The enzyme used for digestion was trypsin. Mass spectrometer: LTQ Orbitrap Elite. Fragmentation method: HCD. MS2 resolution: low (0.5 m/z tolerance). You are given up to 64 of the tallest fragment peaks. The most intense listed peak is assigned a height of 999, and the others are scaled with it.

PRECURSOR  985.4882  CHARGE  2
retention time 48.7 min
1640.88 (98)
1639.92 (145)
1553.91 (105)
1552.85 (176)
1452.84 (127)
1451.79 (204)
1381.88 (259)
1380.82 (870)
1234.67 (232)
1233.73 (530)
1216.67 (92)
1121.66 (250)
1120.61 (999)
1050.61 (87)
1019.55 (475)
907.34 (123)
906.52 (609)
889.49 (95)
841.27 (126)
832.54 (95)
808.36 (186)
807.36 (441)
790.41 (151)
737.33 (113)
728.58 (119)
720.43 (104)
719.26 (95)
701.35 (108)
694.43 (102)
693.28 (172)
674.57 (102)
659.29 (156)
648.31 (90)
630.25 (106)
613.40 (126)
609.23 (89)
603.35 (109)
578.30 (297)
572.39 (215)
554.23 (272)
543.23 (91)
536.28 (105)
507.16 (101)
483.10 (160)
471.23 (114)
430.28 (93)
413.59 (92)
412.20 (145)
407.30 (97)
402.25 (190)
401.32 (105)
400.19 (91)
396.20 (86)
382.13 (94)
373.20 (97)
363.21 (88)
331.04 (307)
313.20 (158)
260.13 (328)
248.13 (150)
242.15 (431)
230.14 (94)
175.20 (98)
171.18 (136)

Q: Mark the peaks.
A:
* 248.13 = y2+ +TK
* 363.21 = y3+ +D
* 578.30 = y5+ +TN
* 693.28 = y6+ +D
* 807.36 = y7+ +N
* 906.52 = y8+ +V
* 1019.55 = y9+ +L
* 1120.61 = y10+ +T
* 1233.73 = y11+ +L
* 1380.82 = y12+ +F
* 1451.79 = y13+ +A
* 1552.85 = y14+ +T
* 1639.92 = y15+ +S
* 260.13 = b3+ +TSA
* 331.04 = b4+ +A
* 737.33 = b8+
* 790.41 = y7-NH3+
* 889.49 = y8-NH3+
* 1216.67 = y11-NH3+
* 171.18 = b2-H2O+
* 242.15 = b3-H2O+
* 313.20 = b4-H2O+
* 400.19 = b5-H2O+
* 572.39 = b7-H2O+
* 832.54 = b9-H2O+
* 694.43 = y6+ isotope
* 808.36 = y7+ isotope
* 907.34 = y8+ isotope
* 1121.66 = y10+ isotope
* 1234.67 = y11+ isotope
* 1381.88 = y12+ isotope
* 1452.84 = y13+ isotope
* 1553.91 = y14+ isotope
* 1640.88 = y15+ isotope

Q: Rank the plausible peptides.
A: TSAASTAFLTLVNDTNDTK [0.99]